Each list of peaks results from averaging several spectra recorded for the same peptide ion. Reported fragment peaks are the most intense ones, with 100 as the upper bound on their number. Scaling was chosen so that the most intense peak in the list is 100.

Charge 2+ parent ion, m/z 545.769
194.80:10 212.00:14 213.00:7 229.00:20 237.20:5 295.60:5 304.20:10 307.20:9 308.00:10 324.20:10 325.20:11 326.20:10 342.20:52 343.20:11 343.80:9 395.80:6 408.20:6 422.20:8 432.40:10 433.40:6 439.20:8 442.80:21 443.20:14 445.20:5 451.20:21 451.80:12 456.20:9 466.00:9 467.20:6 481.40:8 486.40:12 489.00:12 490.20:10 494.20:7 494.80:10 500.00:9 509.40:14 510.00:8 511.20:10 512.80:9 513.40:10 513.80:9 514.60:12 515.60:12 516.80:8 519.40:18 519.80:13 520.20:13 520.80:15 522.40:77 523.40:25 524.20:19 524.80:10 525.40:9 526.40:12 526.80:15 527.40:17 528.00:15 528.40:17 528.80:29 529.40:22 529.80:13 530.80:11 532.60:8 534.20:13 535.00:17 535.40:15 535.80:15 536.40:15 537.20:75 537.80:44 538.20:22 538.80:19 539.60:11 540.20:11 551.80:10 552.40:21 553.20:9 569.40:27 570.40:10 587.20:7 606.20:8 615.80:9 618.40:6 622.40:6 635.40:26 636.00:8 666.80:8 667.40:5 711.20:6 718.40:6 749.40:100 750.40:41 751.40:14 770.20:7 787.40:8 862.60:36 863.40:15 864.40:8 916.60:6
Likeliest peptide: NNINIAM[Oxidation]ER
Assignment confidence: confident, 99%
PTMs: oxidation on M7 | Elemental formula: C43H75N15O16S | Monoisotopic mass: 1089.5237 Da | Backbone bonds with an ion: 8 of 8
Assignments:
m/z 749.40: y6
m/z 522.40: y4
m/z 537.20: precursor-H2O++
m/z 342.20: b3
m/z 750.40: y6 isotope
m/z 862.60: y7
m/z 569.40: b5
m/z 635.40: y5
m/z 523.40: y4 isotope
m/z 451.20: y3
m/z 863.40: y7 isotope
m/z 489.00: y8++
m/z 325.20: b3-NH3
m/z 570.40: b5 isotope
m/z 304.20: y2
m/z 324.20: b3-H2O
m/z 456.20: b4
m/z 787.40: b7
m/z 439.20: b4-NH3
m/z 622.40: b6-H2O
m/z 618.40: y5-NH3
m/z 916.60: b8

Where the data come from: The biological source of the sample is Danio rerio. The method of fragmentation was CID. Expect fragment mass errors of up to 0.5 m/z.